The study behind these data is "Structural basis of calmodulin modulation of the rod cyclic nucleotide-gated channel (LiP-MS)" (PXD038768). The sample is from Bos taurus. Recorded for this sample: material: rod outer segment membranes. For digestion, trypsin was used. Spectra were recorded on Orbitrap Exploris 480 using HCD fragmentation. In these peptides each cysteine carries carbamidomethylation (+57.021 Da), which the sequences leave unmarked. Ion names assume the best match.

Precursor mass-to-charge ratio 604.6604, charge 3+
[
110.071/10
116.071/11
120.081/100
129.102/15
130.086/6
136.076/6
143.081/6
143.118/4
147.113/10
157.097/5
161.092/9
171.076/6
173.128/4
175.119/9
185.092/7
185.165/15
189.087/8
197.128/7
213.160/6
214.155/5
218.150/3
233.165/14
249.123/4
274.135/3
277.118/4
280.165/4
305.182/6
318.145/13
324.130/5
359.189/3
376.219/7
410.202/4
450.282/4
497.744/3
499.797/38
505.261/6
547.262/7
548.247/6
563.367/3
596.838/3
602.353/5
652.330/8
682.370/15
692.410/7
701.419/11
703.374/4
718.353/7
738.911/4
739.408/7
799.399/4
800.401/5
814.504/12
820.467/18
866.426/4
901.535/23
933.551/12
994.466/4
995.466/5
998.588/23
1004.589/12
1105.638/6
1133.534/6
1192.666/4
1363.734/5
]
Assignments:
y1+ 175.12
y3+ 450.28
y4+ 563.37
y5+ 692.41
y6+ 820.47
y7+ 933.55
y8+ 1004.59
y9+ 1105.64
y10+ 1192.67
y10++ 596.84
y12+ 1363.73
y12++ 682.37
y13++ 738.91
b2+ 189.09
b2-H2O+ 171.08
b3-H2O+ 318.15
a2+ 161.09
imm. F 120.08
Possible identities:
#1 STFIGNSTAIQELFKR, probability 0.99
Modified residues: none
Formula: C81H130N22O25
Calculated mass: 1810.9577 Da
Explained intensity: 40%
Bonds covered: 12 of 15
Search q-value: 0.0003
Protein match: Tubulin beta-3 chain (TUBB3, Q2T9S0)